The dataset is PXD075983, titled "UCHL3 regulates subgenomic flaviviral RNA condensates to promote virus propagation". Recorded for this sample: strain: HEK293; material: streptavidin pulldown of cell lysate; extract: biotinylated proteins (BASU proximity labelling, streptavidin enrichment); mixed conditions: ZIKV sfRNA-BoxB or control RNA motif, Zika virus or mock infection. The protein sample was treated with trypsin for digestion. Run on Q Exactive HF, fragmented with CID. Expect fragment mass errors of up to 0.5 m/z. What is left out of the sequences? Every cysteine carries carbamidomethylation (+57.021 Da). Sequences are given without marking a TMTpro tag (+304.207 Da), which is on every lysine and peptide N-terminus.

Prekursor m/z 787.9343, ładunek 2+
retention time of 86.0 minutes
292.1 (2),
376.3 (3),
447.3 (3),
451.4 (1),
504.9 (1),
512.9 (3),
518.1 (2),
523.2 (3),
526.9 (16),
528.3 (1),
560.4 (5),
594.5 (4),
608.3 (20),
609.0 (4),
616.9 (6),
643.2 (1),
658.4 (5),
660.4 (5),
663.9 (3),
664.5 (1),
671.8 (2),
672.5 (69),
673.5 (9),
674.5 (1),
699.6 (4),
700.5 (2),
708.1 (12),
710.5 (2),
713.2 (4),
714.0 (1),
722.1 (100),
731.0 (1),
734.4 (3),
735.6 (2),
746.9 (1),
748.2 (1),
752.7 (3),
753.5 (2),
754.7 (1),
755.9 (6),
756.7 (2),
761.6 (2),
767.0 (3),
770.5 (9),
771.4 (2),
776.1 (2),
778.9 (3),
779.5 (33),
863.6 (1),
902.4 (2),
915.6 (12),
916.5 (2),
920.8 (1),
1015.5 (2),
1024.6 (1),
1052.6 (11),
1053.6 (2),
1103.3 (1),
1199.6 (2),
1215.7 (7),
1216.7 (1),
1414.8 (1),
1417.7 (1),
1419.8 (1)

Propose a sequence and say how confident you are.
{"AALLNQHYQVN": "99%"}

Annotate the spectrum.
m/z 523.2: y4
m/z 660.4: y5
m/z 902.4: y7
m/z 376.3: b1
m/z 447.3: b2
m/z 560.4: b3
m/z 673.5: b4
m/z 915.6: b6
m/z 1052.6: b7
m/z 526.9: b7++
m/z 1215.7: b8
m/z 608.3: b8++
m/z 672.5: b9++
m/z 722.1: b10++
m/z 770.5: b5-NH3
m/z 674.5: b4 13C
m/z 916.5: b6 13C
m/z 1053.6: b7 13C
m/z 1216.7: b8 13C

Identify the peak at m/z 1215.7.
m/z 1215.7 is b8: the first 8 residues (AALLNQHY), charge 1+.

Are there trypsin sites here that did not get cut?
Count: 0.